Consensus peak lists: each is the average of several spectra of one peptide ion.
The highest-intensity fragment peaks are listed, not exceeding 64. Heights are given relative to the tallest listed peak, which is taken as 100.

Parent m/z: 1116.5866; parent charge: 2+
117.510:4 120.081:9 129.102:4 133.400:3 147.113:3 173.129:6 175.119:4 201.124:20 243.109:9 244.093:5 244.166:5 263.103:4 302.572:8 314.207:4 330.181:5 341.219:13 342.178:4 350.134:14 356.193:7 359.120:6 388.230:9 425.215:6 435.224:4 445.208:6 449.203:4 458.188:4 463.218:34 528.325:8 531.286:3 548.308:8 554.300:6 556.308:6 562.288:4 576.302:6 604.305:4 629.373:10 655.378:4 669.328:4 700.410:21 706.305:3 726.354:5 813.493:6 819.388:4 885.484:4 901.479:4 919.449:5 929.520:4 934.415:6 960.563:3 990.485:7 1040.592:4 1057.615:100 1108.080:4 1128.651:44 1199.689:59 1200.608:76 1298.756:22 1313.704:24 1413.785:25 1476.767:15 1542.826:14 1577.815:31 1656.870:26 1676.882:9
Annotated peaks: 147.113 y1; 244.166 y2; 528.325 y5; 629.373 y6; 700.410 y7; 813.493 y8; 960.563 y9; 1057.615 y10; 1128.651 y11; 1199.689 y12; 1298.756 y13; 1413.785 y14; 1542.826 y15; 1656.870 y16; 885.484 y17²⁺; 201.124 b2; 463.218 b4; 576.302 b5; 819.388 b7; 934.415 b8; 129.102 y1-H2O; 1040.592 y10-NH3; 330.181 b3-H2O; 445.208 b4-H2O; 173.129 a2; 435.224 a4; 548.308 a5; 1108.080 prec-NH3²⁺; 244.093 int NE; 263.103 int FD; 350.134 int SFD; 359.120 int NED; 458.188 int NEDV; 120.081 immonium F
Sequences that fit:
1) LSFDINEDVAAPFIATGARPK (secure)
Modifications: none
Residues whose order the peaks leave open: L1-S2, F3-D4, G17-R19

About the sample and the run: Sample: Escherichia coli. Frag. method: HCD.